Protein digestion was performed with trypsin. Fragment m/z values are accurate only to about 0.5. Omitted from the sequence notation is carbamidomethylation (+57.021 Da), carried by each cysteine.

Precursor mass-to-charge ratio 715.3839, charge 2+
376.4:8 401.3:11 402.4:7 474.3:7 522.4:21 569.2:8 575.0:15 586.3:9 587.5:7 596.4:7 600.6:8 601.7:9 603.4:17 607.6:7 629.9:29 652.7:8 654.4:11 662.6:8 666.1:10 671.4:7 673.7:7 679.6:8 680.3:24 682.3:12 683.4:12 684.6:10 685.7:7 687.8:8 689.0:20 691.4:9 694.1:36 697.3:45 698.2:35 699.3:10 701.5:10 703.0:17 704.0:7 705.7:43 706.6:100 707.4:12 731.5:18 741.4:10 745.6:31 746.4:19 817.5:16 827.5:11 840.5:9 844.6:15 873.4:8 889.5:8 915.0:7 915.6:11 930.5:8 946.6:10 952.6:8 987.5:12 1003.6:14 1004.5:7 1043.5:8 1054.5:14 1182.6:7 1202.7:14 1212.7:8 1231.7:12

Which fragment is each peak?
376.4 (y3), 603.4 (y5), 731.5 (y6), 844.6 (y7), 915.6 (y8), 1231.7 (y11), 666.1 (y12++), 401.3 (b4), 586.3 (b6), 827.5 (b8), 1054.5 (b10), 1182.6 (b11), 569.2 (b6-NH3), 682.3 (b7-NH3), 671.4 (a7), 706.6 (p-H2O++)

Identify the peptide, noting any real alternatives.
VVDSNALQNIQTK (prob. 0.99)

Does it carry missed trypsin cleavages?
Zero.

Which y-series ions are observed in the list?
y3, y5, y6, y7, y8, y11 and y12.

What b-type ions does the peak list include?
b4, b6, b8, b10 and b11.

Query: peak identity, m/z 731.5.
m/z 731.5 is labelled y6, which refers to the last 6 residues (QNIQTK), charge 1+.